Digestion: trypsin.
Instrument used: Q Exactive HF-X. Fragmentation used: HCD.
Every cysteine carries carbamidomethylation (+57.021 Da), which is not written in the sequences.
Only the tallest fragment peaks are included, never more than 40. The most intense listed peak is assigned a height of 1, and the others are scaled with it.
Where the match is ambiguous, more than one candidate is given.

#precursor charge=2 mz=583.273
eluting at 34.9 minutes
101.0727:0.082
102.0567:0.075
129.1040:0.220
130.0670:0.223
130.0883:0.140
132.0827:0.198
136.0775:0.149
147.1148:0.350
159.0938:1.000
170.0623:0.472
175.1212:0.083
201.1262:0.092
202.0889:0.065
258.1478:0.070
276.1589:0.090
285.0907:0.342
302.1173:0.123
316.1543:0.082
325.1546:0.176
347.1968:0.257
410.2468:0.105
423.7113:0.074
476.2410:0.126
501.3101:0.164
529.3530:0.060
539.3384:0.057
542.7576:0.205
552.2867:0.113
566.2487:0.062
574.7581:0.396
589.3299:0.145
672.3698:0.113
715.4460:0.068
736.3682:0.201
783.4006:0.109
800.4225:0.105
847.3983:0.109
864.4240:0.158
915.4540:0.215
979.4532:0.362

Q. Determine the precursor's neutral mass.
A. By the relation M = (m/z − 1.00728) × 2, M is 1164.531 Da.

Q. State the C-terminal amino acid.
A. K, lysine.

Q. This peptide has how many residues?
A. 9 residues long.

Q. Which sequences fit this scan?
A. WDQM[Oxidation]LEAEK
Assignment confidence: 0.99

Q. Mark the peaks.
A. [(147.1148, "y1 +K"), (276.1589, "y2 +E"), (347.1968, "y3 +A"), (476.2410, "y4 +E"), (589.3299, "y5 +L"), (736.3682, "y6 +M[Oxidation]"), (864.4240, "y7 +Q"), (979.4532, "y8 +D"), (302.1173, "b2 +WD"), (129.1040, "y1-H2O"), (130.0883, "y1-NH3"), (258.1478, "y2-H2O"), (672.3698, "y6-CH4SO"), (800.4225, "y7-CH4SO"), (847.3983, "y7-NH3"), (423.7113, "y7-H2O^2+"), (915.4540, "y8-CH4SO"), (574.7581, "parent-NH3^2+"), (101.0727, "immonium Q"), (102.0567, "immonium E"), (159.0938, "immonium W")]

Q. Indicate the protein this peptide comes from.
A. Peptide ABC transporter substrate-binding protein (RAK27_15790, A0AAW9JWV7, Carnobacterium maltaromaticum), residues 508 to 516.